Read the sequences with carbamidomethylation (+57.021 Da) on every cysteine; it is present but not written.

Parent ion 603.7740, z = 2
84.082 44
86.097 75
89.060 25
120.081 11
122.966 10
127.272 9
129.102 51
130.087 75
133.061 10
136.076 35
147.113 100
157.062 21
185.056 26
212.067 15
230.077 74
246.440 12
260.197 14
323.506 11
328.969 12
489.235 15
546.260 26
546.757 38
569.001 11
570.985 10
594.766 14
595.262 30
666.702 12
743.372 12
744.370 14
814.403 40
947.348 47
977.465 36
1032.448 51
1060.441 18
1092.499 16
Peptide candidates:
* DNYAQEFGIK plus a sodium ion in place of a proton (+21.982 Da), site not determined, 0.90
Observed mass: 1205.533 Da
Annotated peaks: 147.113 is y1, 260.197 is y2, 743.372 is y6, 814.403 is y7, 977.465 is y8, 489.235 is y8(2+), 546.260 is y9(2+), 230.077 is b2, 947.348 is b8, 1060.441 is b9, 129.102 is y1-18, 130.087 is y1-17, 212.067 is b2-18, 594.766 is parent-18(2+), 595.262 is parent-17(2+), 84.082 is K-17 immonium, 86.097 is L/I immonium, 120.081 is F immonium, 136.076 is Y immonium

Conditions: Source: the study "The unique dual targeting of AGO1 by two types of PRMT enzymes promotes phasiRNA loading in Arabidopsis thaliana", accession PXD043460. The sample is from Arabidopsis thaliana. The sample: extract: in-gel trypsin digest. enzyme=trypsin. For these measurements the instrument was Q Exactive.